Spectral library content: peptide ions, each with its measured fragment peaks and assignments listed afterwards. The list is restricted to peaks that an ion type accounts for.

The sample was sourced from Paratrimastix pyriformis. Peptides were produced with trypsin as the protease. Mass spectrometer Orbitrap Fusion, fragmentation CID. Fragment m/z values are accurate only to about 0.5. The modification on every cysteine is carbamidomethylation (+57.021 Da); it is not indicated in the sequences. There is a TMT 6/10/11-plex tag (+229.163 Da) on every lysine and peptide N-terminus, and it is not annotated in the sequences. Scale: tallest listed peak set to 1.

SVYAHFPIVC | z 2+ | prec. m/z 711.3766
BEGIN PEAKS
278.1|0.14 y2
394.2|0.18 b5 2+
416.3|0.01 b2
467.7|0.35 b6 2+
488.2|0.48 y4
489.4|0.02 y4 isotope
516.2|0.14 b7 2+
572.8|0.78 b8 2+
579.2|0.04 b3
622.3|0.91 a4 or b9 2+
635.3|0.19 y5
636.3|0.01 y5 isotope
650.3|0.14 b4
702.3|0.05 p-H2O 2+
759.4|0.04 a5
772.4|0.03 y6
787.5|0.41 b5
934.6|1.00 b6
1144.7|0.04 b8
END PEAKS
Probability correct: 0.99

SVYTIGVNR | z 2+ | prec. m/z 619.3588
BEGIN PEAKS
175.1|0.02 y1
272.2|0.11 y2-NH3
317.2|0.20 b1
371.3|0.02 y3-NH3
388.3|0.11 y3 or a2
398.3|0.03 b2-H2O
416.3|0.19 b2
428.2|0.05 y4-NH3
445.3|0.11 y4
551.2|0.03 a3
558.3|0.08 y5
579.3|0.20 b3
610.6|1.00 p-H2O 2+
659.3|0.14 y6
662.3|0.06 b4-H2O
680.4|0.26 b4
775.5|0.10 b5-H2O
793.5|0.26 b5
822.5|0.32 y7
823.6|0.03 y7 isotope
850.5|0.33 b6
921.6|0.26 y8
949.6|0.26 b7
1035.7|0.03 a8
1063.7|0.17 b8
1064.6|0.04 b8 isotope
END PEAKS
Probability correct: 0.99